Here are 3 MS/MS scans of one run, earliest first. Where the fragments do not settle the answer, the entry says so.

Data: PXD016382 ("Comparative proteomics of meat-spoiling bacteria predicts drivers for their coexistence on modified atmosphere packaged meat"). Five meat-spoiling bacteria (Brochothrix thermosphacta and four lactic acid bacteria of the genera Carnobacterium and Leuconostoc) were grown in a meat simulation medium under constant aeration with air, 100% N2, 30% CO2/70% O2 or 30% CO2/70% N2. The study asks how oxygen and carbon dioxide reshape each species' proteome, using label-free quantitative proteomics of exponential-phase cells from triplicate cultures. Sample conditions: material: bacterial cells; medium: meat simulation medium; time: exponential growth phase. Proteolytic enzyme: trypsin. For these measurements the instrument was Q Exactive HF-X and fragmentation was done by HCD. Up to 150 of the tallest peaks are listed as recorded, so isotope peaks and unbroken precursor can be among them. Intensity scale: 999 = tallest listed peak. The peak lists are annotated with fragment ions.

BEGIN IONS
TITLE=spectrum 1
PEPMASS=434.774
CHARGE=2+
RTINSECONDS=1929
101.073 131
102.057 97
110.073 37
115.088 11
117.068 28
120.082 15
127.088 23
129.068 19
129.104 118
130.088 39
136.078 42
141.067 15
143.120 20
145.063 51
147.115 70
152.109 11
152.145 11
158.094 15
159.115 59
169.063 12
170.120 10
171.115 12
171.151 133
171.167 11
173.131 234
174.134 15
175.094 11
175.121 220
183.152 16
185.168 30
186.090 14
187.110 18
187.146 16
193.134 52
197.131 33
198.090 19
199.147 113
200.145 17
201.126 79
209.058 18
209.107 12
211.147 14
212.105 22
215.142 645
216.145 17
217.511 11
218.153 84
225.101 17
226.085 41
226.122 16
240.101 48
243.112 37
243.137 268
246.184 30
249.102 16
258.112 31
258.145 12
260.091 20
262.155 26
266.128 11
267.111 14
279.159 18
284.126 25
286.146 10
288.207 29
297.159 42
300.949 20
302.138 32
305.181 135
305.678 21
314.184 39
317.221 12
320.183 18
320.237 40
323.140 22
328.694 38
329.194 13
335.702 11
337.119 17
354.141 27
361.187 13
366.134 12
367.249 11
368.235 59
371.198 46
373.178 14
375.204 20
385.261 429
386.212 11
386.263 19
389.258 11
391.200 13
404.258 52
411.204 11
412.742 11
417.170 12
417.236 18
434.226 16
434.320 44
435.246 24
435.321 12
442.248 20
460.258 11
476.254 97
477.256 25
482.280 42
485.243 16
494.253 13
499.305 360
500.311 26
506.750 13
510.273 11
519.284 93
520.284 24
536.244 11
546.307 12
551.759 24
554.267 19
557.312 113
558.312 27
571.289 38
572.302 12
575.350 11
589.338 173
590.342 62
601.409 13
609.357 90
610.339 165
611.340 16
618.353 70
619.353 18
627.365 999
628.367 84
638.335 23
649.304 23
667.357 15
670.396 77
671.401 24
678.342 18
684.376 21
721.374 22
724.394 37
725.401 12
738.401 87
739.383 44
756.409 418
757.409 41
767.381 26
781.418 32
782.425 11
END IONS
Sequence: unassigned

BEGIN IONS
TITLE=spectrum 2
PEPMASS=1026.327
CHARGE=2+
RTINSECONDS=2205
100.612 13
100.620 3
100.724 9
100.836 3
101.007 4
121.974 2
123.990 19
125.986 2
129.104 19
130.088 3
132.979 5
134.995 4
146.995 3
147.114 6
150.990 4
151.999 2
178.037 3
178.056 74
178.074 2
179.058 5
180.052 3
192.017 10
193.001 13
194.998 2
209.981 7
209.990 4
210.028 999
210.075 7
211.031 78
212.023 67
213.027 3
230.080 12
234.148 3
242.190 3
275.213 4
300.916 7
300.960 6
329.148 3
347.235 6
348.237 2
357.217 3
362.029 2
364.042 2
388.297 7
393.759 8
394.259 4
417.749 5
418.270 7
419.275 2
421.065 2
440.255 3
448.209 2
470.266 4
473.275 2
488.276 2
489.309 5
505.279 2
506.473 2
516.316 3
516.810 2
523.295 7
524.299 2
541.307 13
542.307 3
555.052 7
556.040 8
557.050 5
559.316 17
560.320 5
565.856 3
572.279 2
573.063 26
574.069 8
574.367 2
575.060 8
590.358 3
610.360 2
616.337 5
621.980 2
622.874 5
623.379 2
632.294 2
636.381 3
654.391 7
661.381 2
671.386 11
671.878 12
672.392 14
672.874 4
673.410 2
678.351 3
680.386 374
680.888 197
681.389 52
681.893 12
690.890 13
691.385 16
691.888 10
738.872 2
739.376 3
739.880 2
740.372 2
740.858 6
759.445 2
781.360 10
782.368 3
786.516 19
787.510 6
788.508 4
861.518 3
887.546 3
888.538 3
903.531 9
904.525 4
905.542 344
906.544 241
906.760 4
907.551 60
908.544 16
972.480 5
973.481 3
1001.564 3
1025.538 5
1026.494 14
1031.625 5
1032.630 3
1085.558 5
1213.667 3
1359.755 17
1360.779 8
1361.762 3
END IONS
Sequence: unknown

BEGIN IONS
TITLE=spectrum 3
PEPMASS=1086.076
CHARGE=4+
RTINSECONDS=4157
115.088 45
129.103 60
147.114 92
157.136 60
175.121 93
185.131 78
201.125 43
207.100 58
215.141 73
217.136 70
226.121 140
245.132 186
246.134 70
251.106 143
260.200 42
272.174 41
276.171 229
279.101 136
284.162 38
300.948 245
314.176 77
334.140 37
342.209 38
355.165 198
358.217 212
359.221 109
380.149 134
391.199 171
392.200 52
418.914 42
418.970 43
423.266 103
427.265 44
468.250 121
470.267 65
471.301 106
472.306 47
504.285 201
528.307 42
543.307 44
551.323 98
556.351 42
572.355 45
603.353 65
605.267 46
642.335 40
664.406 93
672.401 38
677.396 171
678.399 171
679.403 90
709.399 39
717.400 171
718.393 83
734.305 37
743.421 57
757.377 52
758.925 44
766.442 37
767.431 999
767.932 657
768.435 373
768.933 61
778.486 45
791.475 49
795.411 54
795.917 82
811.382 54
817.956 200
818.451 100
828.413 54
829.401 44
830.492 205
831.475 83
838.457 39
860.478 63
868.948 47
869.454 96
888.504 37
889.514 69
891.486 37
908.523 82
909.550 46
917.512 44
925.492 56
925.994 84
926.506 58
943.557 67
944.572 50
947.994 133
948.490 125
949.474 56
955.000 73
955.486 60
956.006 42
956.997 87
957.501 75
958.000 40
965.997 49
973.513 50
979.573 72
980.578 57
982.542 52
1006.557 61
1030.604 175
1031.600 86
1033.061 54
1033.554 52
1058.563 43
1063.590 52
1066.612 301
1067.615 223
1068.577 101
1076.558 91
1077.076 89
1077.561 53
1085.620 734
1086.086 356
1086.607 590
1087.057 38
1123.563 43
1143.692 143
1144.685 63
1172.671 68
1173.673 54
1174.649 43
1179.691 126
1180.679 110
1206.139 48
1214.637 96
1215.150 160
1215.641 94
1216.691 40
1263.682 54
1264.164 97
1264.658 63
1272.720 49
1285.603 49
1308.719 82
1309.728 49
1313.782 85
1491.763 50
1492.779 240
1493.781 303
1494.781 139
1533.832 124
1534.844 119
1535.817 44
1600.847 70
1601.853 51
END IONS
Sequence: no peptide assigned